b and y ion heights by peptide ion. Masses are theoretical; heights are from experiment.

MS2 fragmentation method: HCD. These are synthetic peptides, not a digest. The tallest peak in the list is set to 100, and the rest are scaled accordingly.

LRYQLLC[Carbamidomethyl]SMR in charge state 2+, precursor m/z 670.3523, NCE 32
175.119	100	y1
270.192	20	b2
393.191	13	y3
553.222	26	y4
613.810	23	y9++
666.306	34	y5
674.398	16	b5
779.390	27	y6
787.482	23	b6
947.513	14	b7
1034.545	15	b8
1070.512	69	y8

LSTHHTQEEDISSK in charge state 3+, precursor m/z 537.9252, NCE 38
147.113	68	y1
201.123	43	b2
234.145	79	y2
321.177	100	y3
434.261	57	y4
532.244	12	b9++
549.288	45	y5
576.289	15	b5
587.273	55	y10++
589.757	27	b10++
655.802	37	y11++
678.330	36	y6
749.842	63	y13++
807.373	41	y7
935.432	21	y8
1036.479	34	y9
1173.538	42	y10
1178.507	24	b10

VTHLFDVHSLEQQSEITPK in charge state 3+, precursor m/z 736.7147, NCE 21
147.113	9	y1
201.123	13	b2
244.166	37	y2
338.182	27	b3
345.213	17	y3
451.266	24	b4
458.297	6	y4
475.248	13	b8++
518.764	12	b9++
575.306	8	b10++
598.335	6	b5
630.328	11	y11++
639.828	22	b11++
674.372	15	y6
698.857	7	y12++
703.857	18	b12++
713.362	57	b6
748.391	100	y13++
767.886	11	b13++
802.430	11	y7
805.905	7	y14++
812.430	10	b7
875.923	14	b15++
879.439	46	y15++
930.489	15	y8
932.465	17	b16++
935.981	44	y16++
949.489	5	b8
982.989	26	b17++
1004.510	26	y17++
1031.516	5	b18++
1059.532	12	y9
1172.616	10	y10
1259.648	14	y11

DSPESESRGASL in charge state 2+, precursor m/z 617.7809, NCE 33
132.102	8	y1
203.066	6	b2
219.134	13	y2
429.162	2	b4
468.225	1	y9++
503.294	2	y5
516.751	100	y10++
560.267	3	y11++
590.326	21	y6
719.368	13	y7
806.400	45	y8
935.443	22	y9
1016.428	3	b10
1032.496	16	y10
1103.460	1	b11

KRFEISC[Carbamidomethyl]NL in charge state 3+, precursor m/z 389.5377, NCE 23
132.102	43	y1
337.703	17	b5++
381.219	87	b6++
461.234	88	b7++
518.256	100	b8++
519.755	29	y8++
561.314	13	b4
674.398	20	b5
761.430	12	b6